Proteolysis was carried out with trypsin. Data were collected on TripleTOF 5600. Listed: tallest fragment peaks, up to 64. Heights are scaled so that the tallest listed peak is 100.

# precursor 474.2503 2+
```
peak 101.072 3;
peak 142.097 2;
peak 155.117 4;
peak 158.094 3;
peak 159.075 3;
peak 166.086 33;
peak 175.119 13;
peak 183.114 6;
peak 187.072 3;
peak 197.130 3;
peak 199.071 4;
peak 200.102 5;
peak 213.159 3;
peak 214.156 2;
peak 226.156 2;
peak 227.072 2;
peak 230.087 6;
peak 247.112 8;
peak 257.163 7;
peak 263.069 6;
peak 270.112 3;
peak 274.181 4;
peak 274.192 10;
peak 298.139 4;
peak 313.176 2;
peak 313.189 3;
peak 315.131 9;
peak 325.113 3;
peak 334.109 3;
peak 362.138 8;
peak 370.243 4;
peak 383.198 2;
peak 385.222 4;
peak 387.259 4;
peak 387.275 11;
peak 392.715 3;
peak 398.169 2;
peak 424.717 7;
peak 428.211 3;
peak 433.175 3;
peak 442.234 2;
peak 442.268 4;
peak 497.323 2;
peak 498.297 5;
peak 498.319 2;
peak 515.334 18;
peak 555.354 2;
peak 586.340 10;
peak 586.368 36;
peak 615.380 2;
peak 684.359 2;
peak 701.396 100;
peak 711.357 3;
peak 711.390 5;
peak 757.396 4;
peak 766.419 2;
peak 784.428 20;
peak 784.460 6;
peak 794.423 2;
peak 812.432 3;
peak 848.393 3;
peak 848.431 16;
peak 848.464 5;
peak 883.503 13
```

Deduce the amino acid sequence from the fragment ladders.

Precursor at m/z 474.2503 and 2+, hence neutral mass 946.486 Da.

For the y series, read from the C-terminus and start from water plus a proton (19.018):
y1 175.119: +156.101 = R
y2 274.192: +99.073 = V
y3 387.275: +113.083 = L/I
y4 515.334: +128.059 = Q
y5 586.368: +71.034 = A
y6 701.396: +115.028 = D
y7 848.431: +147.035 = M(+15.99)
From the final y ion to the whole peptide (MH+): 99.06 = V

b-ion series, N-terminus onward, starting at 1.007 (a proton):
b2 247.112: +246.105 = a gap, perhaps M(+15.99) + V
b3 362.138: +115.026 = D
b4 433.175: +71.037 = A

The peptide in the match is VM[Oxidation]DAQIVR, at 946.491 Da by calculation. The mass differences alone cannot distinguish L from I.

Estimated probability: 0.99
Ions assigned: 175.119 y(1), 274.192 y(2), 387.275 y(3), 515.334 y(4), 586.368 y(5), 701.396 y(6), 848.431 y(7), 424.717 y(7)++, 247.112 b(2), 362.138 b(3), 433.175 b(4), 158.094 y(1)-NH3, 257.163 y(2)-NH3, 370.243 y(3)-NH3, 497.323 y(4)-H2O, 498.297 y(4)-NH3, 684.359 y(6)-NH3, 784.428 y(7)-CH4SO, 392.715 y(7)-CH4SO++, 183.114 b(2)-CH4SO, 298.139 b(3)-CH4SO, 159.075 DA-CO internal, 187.072 DA internal, 200.102 AQ internal, 213.159 IV internal, 263.069 M[Oxidation]D internal, 313.189 AQI internal, 315.131 DAQ internal, 334.109 M[Oxidation]DA internal, 428.211 DAQI internal, 101.072 imm. Q